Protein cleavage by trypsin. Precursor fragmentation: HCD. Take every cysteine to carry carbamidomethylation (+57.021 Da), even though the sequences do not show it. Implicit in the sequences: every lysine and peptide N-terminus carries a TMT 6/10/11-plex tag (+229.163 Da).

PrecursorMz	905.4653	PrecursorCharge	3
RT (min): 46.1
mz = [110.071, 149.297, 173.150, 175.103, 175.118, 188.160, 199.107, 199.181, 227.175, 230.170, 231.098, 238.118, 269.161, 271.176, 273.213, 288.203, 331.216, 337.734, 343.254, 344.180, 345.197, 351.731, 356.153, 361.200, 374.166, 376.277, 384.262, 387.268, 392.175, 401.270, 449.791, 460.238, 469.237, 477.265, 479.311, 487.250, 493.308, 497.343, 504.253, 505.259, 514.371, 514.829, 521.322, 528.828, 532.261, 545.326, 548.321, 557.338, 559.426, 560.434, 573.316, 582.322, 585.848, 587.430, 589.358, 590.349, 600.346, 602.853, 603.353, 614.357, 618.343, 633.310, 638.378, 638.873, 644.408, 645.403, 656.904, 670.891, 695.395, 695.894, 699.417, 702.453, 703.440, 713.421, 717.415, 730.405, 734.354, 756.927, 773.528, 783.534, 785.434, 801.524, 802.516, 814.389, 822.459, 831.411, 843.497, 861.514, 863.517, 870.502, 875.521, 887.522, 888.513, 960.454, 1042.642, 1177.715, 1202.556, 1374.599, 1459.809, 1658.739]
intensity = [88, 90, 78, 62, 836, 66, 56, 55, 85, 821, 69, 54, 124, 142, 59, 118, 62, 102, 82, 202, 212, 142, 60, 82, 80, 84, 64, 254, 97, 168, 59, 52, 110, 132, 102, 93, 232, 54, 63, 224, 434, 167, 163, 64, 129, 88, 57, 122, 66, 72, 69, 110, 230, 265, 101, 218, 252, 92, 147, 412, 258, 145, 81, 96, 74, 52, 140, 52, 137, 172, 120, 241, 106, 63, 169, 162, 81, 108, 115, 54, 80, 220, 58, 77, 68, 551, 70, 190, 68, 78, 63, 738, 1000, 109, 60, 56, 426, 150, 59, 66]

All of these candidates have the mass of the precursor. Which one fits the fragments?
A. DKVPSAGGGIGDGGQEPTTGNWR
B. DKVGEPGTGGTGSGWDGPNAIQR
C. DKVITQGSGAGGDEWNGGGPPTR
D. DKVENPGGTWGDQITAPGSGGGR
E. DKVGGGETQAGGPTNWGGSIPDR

Select A (DKVPSAGGGIGDGGQEPTTGNWR). A count of matched b and y ions gives 24 for A, 6 for B, 6 for C, 6 for D and 6 for E.

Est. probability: 0.99
Labelled peaks: y1+ at 175.12, tag ion at 230.17, b1+ at 345.20, b2++ at 351.73, y2+ at 361.20, int(TTGN) at 374.17, b3++ at 401.27, b4++ at 449.79, b5++ at 493.31, b6++ at 528.83, y4+ at 532.26, b7++ at 557.34, b8++ at 585.85, b9++ at 614.36, y5+ at 633.31, b11++ at 699.42, b2+ at 702.45, y6+ at 734.35, b12++ at 756.93, a3+ at 773.53, b13++ at 785.43, b3+ at 801.52, y7-NH3+ at 814.39, y7+ at 831.41, y8+ at 960.45, y11+ at 1202.56, y13+ at 1374.60, y17+ at 1658.74